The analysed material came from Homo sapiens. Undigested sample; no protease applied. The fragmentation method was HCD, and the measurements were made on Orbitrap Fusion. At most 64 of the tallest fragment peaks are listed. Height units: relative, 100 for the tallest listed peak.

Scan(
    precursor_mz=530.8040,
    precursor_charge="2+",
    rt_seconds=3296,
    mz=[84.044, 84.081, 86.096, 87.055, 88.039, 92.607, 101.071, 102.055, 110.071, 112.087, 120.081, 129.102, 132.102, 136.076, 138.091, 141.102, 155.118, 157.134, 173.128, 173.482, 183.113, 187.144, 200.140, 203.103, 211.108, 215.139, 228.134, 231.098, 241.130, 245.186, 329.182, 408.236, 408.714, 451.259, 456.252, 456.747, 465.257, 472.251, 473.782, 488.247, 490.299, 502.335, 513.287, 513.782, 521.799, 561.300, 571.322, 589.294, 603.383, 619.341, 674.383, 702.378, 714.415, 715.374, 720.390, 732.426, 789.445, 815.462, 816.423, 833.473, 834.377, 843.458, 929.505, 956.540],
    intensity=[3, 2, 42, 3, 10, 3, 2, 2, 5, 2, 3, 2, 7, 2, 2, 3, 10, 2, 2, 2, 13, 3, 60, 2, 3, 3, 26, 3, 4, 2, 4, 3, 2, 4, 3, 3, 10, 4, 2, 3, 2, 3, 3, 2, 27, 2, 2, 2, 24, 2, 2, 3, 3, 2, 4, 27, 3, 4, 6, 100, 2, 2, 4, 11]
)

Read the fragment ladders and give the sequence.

A neutral mass of 1059.593 Da follows from the precursor at m/z 530.8040 with charge 2+.

y series, C-terminal end first, starting from the mass of water plus a proton (19.018):
y1 132.102: +113.084 = L/I
y2 245.186: +113.084 = L/I
y4 502.335: +257.149 = maybe E + K, or R + T; order not shown
y5 603.383: +101.048 = T
y6 732.426: +129.043 = E
y7 833.473: +101.047 = T
MH+ - last y ion: 227.13 = maybe A + R, or L/I + N, or Q + V; order not shown

b ladder as read from the N-terminus, with a proton (1.007) as the base:
b2 228.134: +227.127 = maybe A + R, or L/I + N, or Q + V; order not shown
b3 329.182: +101.048 = T
b? 715.374: +386.192 = a stretch of undetermined residues
b? 816.423: +101.049 = T
b? 929.505: +113.082 = L/I
From the final b ion to the whole peptide (MH+ minus water): 113.09 = L/I

Given the precursor mass, the b ion at 715.374 and the y ion at 502.335 break bonds that are 156.10 apart: R

Combined: {227.127}TETRTLL. These steps give only the mass of each gap. I and L are not distinguished.

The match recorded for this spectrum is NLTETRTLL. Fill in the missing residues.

Gap 227.127 -> NL (227.127)
Peptide mass: 1059.592 Da (calculated).

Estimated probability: 99%
Fragment annotation: 833.473 -> y7+ | 200.140 -> a2+ | 86.096 -> immonium L/I | 732.426 -> y6+ | 521.799 -> p-H2O++ | 228.134 -> b2+ | 603.383 -> y5+ | 465.257 -> b8++ | 132.102 -> y1+ | 816.423 -> b7+ | 929.505 -> b8+ | 815.462 -> y7-H2O+ | 329.182 -> b3+ | 187.144 -> int(LT-CO) | 211.108 -> b2-NH3+ | 456.252 -> b8-H2O++ | 231.098 -> int(TE) | 502.335 -> y4+ | 215.139 -> int(LT) | 714.415 -> y6-H2O+ | 87.055 -> a1+ | 456.747 -> b8-NH3++ | 408.236 -> y7-H2O++ | 488.247 -> int(TETR) | 84.044 -> immonium E-H2O | 203.103 -> int(TE-CO) | 245.186 -> y2+ | 408.714 -> b7++ | 473.782 -> y8++ | 715.374 -> b6+ | 112.087 -> immonium R-NH3 | 102.055 -> immonium E